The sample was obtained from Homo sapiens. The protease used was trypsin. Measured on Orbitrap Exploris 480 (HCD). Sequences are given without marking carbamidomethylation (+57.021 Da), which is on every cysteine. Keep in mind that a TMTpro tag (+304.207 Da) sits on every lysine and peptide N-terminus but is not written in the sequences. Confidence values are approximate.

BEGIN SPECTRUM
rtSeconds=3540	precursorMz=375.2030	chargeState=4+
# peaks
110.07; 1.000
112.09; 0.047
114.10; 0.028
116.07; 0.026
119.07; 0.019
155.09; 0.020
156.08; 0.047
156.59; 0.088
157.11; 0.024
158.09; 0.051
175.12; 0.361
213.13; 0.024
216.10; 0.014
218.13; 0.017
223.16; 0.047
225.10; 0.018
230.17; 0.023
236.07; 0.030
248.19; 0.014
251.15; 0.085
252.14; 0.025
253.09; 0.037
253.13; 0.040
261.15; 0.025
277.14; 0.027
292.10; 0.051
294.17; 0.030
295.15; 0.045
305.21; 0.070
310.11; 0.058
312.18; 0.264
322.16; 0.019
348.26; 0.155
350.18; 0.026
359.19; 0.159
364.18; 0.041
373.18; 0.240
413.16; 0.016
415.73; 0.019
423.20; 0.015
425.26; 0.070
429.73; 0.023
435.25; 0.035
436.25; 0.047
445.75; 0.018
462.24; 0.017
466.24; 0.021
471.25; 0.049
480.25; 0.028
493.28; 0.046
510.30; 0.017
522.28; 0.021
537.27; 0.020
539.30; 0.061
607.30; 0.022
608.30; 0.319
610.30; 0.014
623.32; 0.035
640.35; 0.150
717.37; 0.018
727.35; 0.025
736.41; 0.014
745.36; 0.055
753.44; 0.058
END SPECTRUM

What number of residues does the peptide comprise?
Residue count: 10.

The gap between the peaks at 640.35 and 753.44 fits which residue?
They sit 113.09 apart, and that matches leucine or isoleucine (L/I) (residue mass 113.08).

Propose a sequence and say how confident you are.
1. MGDHLTNLHR	high, 99%

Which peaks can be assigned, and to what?
y1 = 175.12, y2 = 312.18, y2^2+ = 156.59, y3 = 425.26, y3^2+ = 213.13, y4 = 539.30, y5 = 640.35, y6 = 753.44, y7^2+ = 445.75, b1 = 436.25, b2 = 493.28, b3 = 608.30, b4 = 745.36, b4^2+ = 373.18, b5^2+ = 429.73, b6^2+ = 480.25, b7^2+ = 537.27, y1-H2O = 157.11, y1-NH3 = 158.09, y2-H2O = 294.17, y2-NH3 = 295.15, y4-NH3 = 522.28, y5-NH3 = 623.32, y6-NH3 = 736.41, b4-H2O = 727.35, b4-H2O^2+ = 364.18, b6-H2O^2+ = 471.25, a4 = 717.37, internal-TN = 216.10, internal-HL-CO = 223.16, internal-DH-CO = 225.10, internal-HL = 251.15, internal-DH = 253.09, internal-GDH = 310.11, internal-GDHL = 423.20, internal-HLTN = 466.24, immonium H = 110.07, immonium R-NH3 = 112.09, cleaved tag = 305.21